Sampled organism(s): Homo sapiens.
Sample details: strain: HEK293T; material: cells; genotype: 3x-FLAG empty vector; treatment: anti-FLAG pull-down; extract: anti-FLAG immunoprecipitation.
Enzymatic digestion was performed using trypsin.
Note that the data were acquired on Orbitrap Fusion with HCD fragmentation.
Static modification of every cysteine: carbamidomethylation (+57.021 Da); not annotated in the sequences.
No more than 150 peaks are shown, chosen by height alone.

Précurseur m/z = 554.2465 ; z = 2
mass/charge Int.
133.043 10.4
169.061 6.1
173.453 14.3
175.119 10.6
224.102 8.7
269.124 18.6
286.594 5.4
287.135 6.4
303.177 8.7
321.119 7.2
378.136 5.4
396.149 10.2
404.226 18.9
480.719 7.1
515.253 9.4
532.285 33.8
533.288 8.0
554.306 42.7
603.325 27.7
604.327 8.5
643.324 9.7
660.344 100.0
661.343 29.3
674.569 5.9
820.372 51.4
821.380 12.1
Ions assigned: 133.043 imm. C(cam); 169.061 b2-H2O+; 175.119 y1+; 303.177 y2+; 404.226 y3+; 480.719 y9-H2O++; 532.285 y4+; 533.288 y4+ M+1; 603.325 y5+; 604.327 y5+ M+1; 660.344 y6+; 661.343 y6+ M+1; 820.372 y7+; 821.380 y7+ M+1
Putative peptide: EGTCGAQTQR (firm)
Elemental formula: C41H70N16O18S
Theoretical neutral mass: 1106.4775 Da
Intensity explained: 70%
Backbone bonds with an ion: 7 of 9
From protein: Midkine (MDK, P21741)
Position in protein: 58-67
Neutral mass: 1106.478 Da
Order not shown by the fragments: E1-T3